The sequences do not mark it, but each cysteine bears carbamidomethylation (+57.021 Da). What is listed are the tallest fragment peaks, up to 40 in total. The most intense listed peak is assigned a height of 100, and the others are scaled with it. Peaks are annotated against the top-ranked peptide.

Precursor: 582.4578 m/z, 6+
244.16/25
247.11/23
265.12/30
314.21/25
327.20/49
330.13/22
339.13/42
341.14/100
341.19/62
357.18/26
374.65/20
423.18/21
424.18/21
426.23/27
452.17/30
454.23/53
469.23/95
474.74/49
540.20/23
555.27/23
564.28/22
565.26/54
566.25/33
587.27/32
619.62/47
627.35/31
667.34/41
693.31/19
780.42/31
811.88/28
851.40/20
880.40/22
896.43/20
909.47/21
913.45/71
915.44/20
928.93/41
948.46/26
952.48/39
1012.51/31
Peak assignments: 341.19 y3 +HGK | 627.35 y6 +TGK | 913.45 y9 +GND | 1012.51 y10 +V | 811.88 y16^2 | 880.40 y17^2 +H | 587.27 y17^3 | 928.93 y18^2 +P | 619.62 y18^3 | 327.20 b3 +VVQ | 667.34 b6 +PEN | 896.43 y9-17 | 341.14 internal PEN | 454.23 internal VQPE
Leading candidate: VVQPENFEYTIVITPHSGEEHAVGNDTGKHGK [fairly confident]
Modified residues: none; Chemical formula: C153H233N43O51; Calculated mass: 3488.6961 Da; Intensity explained: 44%; Bond coverage: 9 of 31; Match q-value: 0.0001; Protein's organism: Dengue virus; Precursor neutral mass: 3488.703 Da; Order not fixed by the main ion series: V1-Q3, P4-N6, F7-T14, S17-A22, G24-D26, T27-K29, H30-K32

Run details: Species listed for the study: Aedes aegypti and Dengue virus. Protein digestion was performed with trypsin.